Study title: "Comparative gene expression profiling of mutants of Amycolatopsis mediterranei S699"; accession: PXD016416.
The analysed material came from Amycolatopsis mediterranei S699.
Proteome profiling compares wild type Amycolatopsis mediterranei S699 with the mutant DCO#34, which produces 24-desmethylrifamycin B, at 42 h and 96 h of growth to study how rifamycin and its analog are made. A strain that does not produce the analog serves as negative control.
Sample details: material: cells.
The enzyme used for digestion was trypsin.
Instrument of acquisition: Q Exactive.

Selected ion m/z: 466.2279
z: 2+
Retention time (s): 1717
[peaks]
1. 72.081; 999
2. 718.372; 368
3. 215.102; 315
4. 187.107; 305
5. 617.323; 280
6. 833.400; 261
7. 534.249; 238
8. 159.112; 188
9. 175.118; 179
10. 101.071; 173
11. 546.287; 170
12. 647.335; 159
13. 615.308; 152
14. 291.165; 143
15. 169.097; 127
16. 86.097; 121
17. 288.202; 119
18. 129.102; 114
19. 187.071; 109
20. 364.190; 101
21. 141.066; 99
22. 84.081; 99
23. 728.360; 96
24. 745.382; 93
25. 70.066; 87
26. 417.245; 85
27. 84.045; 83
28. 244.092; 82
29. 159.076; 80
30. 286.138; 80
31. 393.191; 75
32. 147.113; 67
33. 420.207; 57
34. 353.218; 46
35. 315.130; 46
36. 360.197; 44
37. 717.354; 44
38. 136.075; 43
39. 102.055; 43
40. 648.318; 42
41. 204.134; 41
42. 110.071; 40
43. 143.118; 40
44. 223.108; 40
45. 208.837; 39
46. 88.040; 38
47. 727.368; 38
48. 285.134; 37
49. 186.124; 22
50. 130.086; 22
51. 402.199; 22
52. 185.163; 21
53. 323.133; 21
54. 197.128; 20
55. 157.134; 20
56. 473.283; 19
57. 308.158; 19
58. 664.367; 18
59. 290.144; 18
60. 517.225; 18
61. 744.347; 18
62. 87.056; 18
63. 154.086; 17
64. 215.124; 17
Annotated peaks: {"y1 +R": 175.118, "y2 +L": 288.202, "y3 +E": 417.245, "y4 +E": 546.287, "y5 +A": 617.323, "y6 +Q": 745.382, "b2 +AD": 187.071, "b3 +Q": 315.130, "y6-H2O": 727.368, "y6-NH3": 728.360, "y6-H2O(2+)": 364.190, "a2": 159.076, "immonium E-H2O": 84.045, "immonium L/I": 86.097, "immonium D": 88.040, "immonium Q": 101.071, "immonium E": 102.055}
Interpretation: ADQAEELR 99%
Calculated monoisotopic mass: 930.4407 Da; Bonds covered: 6 of 7; From protein: Beta-phosphoglucomutase (RAM_15150, A0A9R0U8D6); Precursor neutral mass: 930.441 Da; Residues whose order the peaks leave open: A1-D2
Looks chimeric with: VDALNESGK (2+, m/z 466.74): y1 147.113, y2 204.134, b2 215.102, b3 286.138, y3 291.165, y4 420.207, y5 534.249, y6 647.335, y7 718.372, y8 833.400